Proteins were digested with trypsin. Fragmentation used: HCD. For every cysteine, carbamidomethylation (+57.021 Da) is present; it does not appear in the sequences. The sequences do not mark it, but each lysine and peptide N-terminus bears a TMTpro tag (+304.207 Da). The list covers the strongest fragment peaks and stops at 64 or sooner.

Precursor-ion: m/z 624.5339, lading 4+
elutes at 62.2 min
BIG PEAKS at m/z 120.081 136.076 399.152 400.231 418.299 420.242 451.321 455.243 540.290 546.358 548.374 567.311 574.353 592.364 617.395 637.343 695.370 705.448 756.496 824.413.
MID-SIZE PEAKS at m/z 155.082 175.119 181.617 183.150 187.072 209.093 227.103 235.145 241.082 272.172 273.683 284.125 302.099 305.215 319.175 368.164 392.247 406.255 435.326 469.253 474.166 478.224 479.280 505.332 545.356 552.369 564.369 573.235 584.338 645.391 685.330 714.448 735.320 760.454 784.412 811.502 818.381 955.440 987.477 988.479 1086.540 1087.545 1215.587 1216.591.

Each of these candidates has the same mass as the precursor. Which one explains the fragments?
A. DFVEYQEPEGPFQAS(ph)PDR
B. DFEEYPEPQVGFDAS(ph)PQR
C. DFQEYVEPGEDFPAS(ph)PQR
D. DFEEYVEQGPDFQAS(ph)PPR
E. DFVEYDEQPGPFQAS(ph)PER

Answer: C

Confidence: 98%
Annotated peaks: 637.343: y6-H3PO4; 120.081: imm(F); 824.413: b4; 136.076: imm(Y); 399.152: int. PGED; 420.242: b1; 567.311: b2; 400.231: y3; 695.370: b3; 540.290: y5-H3PO4; 988.479: b5 M+1; 987.477: b5; 735.320: y6; 368.164: y6++; 284.125: int. EPG; 305.215: whole tag; 469.253: y4-H3PO4; 1216.591: b7 M+1; 175.119: y1; 302.099: int. GED; 784.412: y7-H3PO4; 392.247: a1; 1215.587: b7; 1087.545: b6 M+1; 1086.540: b6; 319.175: y6-H3PO4++